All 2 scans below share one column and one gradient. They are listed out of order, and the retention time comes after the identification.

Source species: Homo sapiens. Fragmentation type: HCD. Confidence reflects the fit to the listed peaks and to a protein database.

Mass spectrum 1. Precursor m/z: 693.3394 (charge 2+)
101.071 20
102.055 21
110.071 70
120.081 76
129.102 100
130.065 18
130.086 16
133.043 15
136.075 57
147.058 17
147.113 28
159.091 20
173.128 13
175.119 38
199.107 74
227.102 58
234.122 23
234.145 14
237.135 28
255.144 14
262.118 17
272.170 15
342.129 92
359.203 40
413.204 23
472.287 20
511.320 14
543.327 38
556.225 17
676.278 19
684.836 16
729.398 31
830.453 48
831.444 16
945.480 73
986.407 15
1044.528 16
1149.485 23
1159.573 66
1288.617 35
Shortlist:
* PEDVDTWAISPR (prob. 99%)
Labelled peaks: Imm-E = 102.055, Imm-W = 159.091, y1 = 175.119, a2 = 199.107, b2 = 227.102, y2-17 = 255.144, y2 = 272.170, b3 = 342.129, y3 = 359.203, y4 = 472.287, y5 = 543.327, b5 = 556.225, y6 = 729.398, y7 = 830.453, y8 = 945.480, y10 = 1159.573, y11 = 1288.617
Retention time: 52.6 min

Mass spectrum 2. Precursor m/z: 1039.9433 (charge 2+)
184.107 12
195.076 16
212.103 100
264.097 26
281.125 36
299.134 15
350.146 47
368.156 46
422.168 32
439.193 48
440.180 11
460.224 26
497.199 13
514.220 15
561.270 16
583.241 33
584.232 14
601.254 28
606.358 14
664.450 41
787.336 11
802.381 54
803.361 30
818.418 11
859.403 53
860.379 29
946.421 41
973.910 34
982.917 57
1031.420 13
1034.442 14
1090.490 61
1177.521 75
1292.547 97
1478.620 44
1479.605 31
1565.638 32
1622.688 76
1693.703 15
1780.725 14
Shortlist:
* NPSSAGSWN(deam)SGSSGPGSTGNRN (prob. 99%)
Labelled peaks: a2 = 184.107, b2-17 = 195.076, b2 = 212.103, b3-18 = 281.125, b3 = 299.134, b4-18 = 368.156, b5-18 = 439.193, b5-17 = 440.180, y4 = 460.224, b6-17 = 497.199, b6 = 514.220, y5 = 561.270, b7-18 = 583.241, b7-17 = 584.232, b7 = 601.254, b8 = 787.336, y8 = 802.381, y9 = 859.403, y10 = 946.421, b21^2+ = 973.910, y21^2+ = 982.917, p-17^2+ = 1031.420, y12 = 1090.490, y13 = 1177.521, y14 = 1292.547, y15 = 1478.620, y16 = 1565.638, y17 = 1622.688, y18 = 1693.703, y19 = 1780.725
Retention time: 20.6 min